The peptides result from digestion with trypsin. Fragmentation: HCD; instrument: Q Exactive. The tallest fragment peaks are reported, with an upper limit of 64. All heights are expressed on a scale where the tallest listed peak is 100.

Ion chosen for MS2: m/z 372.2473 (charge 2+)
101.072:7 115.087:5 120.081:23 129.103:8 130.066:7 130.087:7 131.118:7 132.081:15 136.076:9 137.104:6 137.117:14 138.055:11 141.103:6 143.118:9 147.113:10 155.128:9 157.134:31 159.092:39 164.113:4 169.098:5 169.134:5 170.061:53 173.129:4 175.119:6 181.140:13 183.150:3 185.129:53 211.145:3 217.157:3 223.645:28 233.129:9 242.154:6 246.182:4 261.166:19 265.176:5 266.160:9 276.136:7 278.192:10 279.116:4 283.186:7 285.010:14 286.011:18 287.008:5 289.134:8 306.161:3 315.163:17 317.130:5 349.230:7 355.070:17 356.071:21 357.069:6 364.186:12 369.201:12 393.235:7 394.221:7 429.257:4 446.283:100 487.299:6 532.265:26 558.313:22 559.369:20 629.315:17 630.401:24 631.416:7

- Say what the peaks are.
  a2 = 157.134 | y1-NH3 = 164.113 | y1 = 181.140 | b2 = 185.129 | y4++ = 223.645 | y2-NH3 = 261.166 | y2 = 278.192 | y3 = 349.230 | y4-NH3 = 429.257 | y4 = 446.283 | y5 = 559.369 | y6 = 630.401

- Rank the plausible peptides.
  IALPAPR(+6.02) 99%

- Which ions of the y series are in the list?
  y1, y2, y3, y4, y5 and y6.

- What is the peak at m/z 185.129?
  That peak, m/z 185.129, is b2: the first 2 residues (IA), charge 1+.

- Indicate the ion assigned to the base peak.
  That's y4 at m/z 446.283, in other words the last 4 residues (PAPR), charge 1+.

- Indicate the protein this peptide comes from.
  E3 ubiquitin-protein ligase HUWE1 (HUWE1, Q7Z6Z7), residues 1895 to 1901.